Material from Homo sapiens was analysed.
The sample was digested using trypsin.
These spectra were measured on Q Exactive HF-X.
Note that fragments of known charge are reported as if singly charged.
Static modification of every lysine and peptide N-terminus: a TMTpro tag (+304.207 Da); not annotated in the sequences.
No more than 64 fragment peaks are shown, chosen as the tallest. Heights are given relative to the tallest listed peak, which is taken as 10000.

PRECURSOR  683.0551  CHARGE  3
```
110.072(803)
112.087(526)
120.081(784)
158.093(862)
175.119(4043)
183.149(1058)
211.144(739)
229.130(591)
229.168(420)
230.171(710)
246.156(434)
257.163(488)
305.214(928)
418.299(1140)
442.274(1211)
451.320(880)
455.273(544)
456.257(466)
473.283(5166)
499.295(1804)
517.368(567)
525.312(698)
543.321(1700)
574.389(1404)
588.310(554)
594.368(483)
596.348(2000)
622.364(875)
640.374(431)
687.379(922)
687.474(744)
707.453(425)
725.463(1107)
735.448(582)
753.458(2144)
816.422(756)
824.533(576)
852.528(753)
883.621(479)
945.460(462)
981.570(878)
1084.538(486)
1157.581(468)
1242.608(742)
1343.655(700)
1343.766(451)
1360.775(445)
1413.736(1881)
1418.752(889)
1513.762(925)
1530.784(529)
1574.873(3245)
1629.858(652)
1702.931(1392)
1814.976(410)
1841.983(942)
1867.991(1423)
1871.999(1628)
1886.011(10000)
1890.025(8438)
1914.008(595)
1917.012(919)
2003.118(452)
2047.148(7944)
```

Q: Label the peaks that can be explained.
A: {"y1+ +R": 175.119, "y2+ +A": 246.156, "y4+ +QV": 473.283, "y5+ +D": 588.310, "y6+ +V": 687.379, "y7+ +E": 816.422, "y8+ +E": 945.460, "y14+": 1530.784, "y15+ +V": 1629.858, "b1+ +L": 418.299, "b2+ +V": 517.368, "b3+ +G": 574.389, "b4+ +L": 687.474, "b10+": 1360.775, "b12+ +VD": 1574.873, "b13+ +Q": 1702.931, "y1-NH3+": 158.093, "y2-NH3+": 229.130, "y4-H2O+": 455.273, "y4-NH3+": 456.257, "y9-NH3+": 1084.538, "y11-NH3+": 1242.608, "y12-NH3+": 1343.655, "y14-NH3+": 1513.762, "precursor+": 2047.148, "immonium R-NH3": 112.087, "cleaved tag": 305.214}

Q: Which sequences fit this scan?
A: LVGLTGTREEVDQVAR
Match probability: 99%